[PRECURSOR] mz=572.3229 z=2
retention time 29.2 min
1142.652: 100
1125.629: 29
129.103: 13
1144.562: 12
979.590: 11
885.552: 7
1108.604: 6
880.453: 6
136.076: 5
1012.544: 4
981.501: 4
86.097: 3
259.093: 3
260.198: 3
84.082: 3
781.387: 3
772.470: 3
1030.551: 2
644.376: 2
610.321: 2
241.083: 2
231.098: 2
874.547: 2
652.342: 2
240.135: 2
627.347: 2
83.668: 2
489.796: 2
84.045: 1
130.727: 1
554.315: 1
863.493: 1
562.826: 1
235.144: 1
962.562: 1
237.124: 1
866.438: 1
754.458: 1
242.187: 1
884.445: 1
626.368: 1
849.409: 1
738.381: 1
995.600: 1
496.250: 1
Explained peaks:
m/z 260.198: y2
m/z 644.376: y5
m/z 772.470: y6
m/z 885.552: y7
m/z 259.093: b2
m/z 884.445: b7
m/z 1012.544: b8
m/z 242.187: y2-H2O
m/z 627.347: y5-NH3
m/z 241.083: b2-H2O
m/z 610.321: b5-H2O
m/z 738.381: b6-H2O
m/z 866.438: b7-H2O
m/z 231.098: a2
m/z 84.045: imm(E-H2O)
m/z 84.082: imm(K-NH3)
m/z 86.097: imm(L/I)
Ranked matches: {"EELKQQQKL": "90%"}
PTMs: none | Intensity explained: 17% | Precursor neutral mass: 1142.631 Da | Stretches of unproven order: none
Further peaks fit a co-eluting peptide: YTVEKREGY, charge 2, m/z 572.79; its peaks: y5 652.342, y6 781.387, y7 880.453, y8 981.501

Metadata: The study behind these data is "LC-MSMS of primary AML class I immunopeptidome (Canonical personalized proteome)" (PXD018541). Species: Homo sapiens. No digest: the peptides were measured without adding a protease. Recorded on Q Exactive HF.